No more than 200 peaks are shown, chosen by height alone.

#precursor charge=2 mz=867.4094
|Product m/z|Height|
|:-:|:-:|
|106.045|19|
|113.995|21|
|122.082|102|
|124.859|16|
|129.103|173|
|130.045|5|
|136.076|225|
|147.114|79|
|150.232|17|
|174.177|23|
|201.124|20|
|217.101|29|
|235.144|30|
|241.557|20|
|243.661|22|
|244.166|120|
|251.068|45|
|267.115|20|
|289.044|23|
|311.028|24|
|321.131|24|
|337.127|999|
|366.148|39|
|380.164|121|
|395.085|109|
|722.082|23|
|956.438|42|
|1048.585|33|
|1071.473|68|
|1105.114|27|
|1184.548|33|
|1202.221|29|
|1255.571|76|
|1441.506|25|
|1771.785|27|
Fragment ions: 147.114 (y1 +K); 956.438 (y7); 1071.473 (y8 +D); 1184.548 (y9 +L); 1255.571 (y10 +A); 217.101 (b2 +LC); 380.164 (b3 +Y); 129.103 (y1-H2O); 366.148 (int(CYV)); 136.076 (immonium Y)
Top candidate: LCYVALDYEEEMKK
Confidence: confident
Mods: none
Theoretical neutral mass: 1732.8052 Da
Precursor mass error: -0.5 ppm
Share of listed intensity explained: 33%
Backbone bonds with an ion: 7 of 13
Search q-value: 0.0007
Neutral mass: 1732.804 Da
Order taken from the database: L1-C2, Y8-K13

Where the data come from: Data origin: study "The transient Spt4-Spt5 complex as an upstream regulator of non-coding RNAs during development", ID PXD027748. Origin (species): Paramecium tetraurelia. Protease used: trypsin. The mass spectrometer was Q Exactive.